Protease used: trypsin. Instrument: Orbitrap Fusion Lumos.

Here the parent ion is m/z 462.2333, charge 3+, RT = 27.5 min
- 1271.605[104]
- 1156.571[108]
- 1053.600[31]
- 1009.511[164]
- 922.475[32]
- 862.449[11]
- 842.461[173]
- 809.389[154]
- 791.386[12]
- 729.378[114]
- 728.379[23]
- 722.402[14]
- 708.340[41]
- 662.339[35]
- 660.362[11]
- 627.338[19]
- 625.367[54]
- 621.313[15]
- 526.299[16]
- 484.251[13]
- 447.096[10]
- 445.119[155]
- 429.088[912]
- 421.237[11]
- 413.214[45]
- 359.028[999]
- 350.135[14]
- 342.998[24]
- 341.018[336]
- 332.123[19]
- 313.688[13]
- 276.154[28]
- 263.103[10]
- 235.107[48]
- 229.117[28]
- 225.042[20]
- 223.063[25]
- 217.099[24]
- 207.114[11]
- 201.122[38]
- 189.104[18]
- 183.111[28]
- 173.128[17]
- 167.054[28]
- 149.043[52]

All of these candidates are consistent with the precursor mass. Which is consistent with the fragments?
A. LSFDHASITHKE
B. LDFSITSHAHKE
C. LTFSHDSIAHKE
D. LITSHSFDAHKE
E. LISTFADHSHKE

B, namely LDFSITSHAHKE. Totals of matched b and y ions: 7 for A, 12 for B, 5 for C, 5 for D and 4 for E.

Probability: 99%
Explained peaks: 201.122 is a2, 207.114 is y3²⁺, 229.117 is b2, 276.154 is y2, 413.214 is y3, 484.251 is y4, 621.313 is y5, 708.340 is y6, 791.386 is y7-H2O, 809.389 is y7, 922.475 is y8, 1009.511 is y9, 1156.571 is y10, 1271.605 is y11